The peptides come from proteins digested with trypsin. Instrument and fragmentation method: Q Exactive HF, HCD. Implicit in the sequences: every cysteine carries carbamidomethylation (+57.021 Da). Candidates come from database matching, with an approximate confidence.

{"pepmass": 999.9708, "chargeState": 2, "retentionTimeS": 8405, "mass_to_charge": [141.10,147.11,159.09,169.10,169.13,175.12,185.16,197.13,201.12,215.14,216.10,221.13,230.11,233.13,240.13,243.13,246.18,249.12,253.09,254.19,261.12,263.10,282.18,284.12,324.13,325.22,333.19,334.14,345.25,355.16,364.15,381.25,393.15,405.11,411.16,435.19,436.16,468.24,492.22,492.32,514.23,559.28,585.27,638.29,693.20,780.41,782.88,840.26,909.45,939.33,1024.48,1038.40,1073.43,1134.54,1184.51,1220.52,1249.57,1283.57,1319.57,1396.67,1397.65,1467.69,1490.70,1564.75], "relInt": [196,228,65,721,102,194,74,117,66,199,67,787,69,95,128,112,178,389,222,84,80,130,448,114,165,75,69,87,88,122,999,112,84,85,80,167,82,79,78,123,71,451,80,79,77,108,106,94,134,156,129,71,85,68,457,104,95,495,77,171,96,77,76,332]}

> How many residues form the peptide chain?
Peptide length = 17 residues.

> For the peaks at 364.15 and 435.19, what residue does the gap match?
The gap comes to 71.04. The residue that fits is alanine (A), residue mass 71.04.

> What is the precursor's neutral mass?
That works out to 1997.927 Da: (m/z − 1.00728) × 2.

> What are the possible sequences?
1) TFDAPAIVCDECQFVVK (99%)

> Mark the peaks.
y1 147.11
y2 246.18
y3 345.25
y4 492.32
y6 780.41
y7 909.45
y8 1024.48
y9 1184.51
y10 1283.57
y11 1396.67
y12 1467.69
y13 1564.75
y13^2 782.88
b2 249.12
b3 364.15
b4 435.19
b5-H2O 514.23
b6-H2O 585.27
a2 221.13
int(AP-CO) 141.10
int(AP) 169.10
int(APA) 240.13
int(FD) 263.10
int(PAI) 282.18
int(DAP) 284.12
int(FDA) 334.14
int(DAPA) 355.16
int(PAIV) 381.25
int(CDE) 405.11

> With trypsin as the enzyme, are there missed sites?
Zero.